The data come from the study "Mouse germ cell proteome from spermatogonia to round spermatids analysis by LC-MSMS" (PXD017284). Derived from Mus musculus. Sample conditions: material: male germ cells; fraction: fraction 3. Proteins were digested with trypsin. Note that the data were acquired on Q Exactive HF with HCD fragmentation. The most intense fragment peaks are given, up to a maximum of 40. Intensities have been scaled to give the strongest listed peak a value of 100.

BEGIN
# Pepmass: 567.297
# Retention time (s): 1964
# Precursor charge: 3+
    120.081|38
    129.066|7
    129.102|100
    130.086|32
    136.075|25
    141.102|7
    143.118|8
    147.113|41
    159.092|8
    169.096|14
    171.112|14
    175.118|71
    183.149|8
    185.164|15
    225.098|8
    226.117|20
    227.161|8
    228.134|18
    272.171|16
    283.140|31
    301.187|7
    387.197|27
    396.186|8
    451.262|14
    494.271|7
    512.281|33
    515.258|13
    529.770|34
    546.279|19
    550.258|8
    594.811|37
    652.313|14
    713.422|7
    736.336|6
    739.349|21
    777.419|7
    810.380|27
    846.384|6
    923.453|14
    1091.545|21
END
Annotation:
| m/z | ion |
|---|---|
| 175.118 | y1 |
| 387.197 | y3 |
| 515.258 | y4 |
| 652.313 | y5 |
| 739.349 | y6 |
| 810.380 | y7 |
| 923.453 | y8 |
| 1091.545 | y10 |
| 546.279 | y10^2 |
| 594.811 | y11^2 |
| 512.281 | b5 |
| 777.419 | b8 |
| 396.186 | b4-17 |
| 494.271 | b5-18 |
Shortlist:
* (+42.01)-AGNKVPPALASHQPDR [99%]
Modified residues: acetylation on the N-terminus
Calculated monoisotopic mass: 1698.8802 Da
Source protein: Pseudouridylate synthase 1 homolog (Pus1, Q9WU56)
Position in protein: 32-47
Precursor neutral mass: 1698.869 Da